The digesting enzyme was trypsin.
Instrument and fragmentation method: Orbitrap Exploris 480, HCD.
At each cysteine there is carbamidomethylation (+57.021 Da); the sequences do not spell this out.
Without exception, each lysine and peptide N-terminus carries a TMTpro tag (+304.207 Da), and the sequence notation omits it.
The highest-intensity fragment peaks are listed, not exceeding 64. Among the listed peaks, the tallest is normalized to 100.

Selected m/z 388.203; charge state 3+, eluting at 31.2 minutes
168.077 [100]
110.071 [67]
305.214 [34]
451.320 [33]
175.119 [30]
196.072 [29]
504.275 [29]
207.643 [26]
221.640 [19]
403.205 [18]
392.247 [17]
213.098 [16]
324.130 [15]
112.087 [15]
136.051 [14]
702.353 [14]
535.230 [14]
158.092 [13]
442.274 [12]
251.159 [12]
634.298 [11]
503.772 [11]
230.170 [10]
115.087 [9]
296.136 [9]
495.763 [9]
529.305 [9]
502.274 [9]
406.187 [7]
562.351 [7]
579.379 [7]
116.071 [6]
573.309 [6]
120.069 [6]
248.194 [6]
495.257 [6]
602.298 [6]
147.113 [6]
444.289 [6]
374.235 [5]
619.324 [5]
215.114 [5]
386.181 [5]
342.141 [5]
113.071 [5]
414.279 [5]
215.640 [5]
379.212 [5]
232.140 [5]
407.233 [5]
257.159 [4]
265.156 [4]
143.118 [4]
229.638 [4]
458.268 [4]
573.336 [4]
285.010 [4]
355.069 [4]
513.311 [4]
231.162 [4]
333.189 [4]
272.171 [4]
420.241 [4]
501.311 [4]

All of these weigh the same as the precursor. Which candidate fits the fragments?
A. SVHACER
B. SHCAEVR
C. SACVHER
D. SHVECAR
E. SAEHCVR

Option D: SHVECAR.

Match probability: 99%
Ion assignments:
m/z 110.071: Imm-H
m/z 305.214: whole tag
m/z 175.119: y1
m/z 392.247: b1
m/z 112.087: Imm-R-NH3
m/z 535.230: y4
m/z 158.092: y1-NH3
m/z 634.298: y5
m/z 529.305: b2
m/z 406.187: y3
m/z 386.181: y6 2+
m/z 379.212: b4 2+
m/z 265.156: b2 2+
m/z 501.311: a2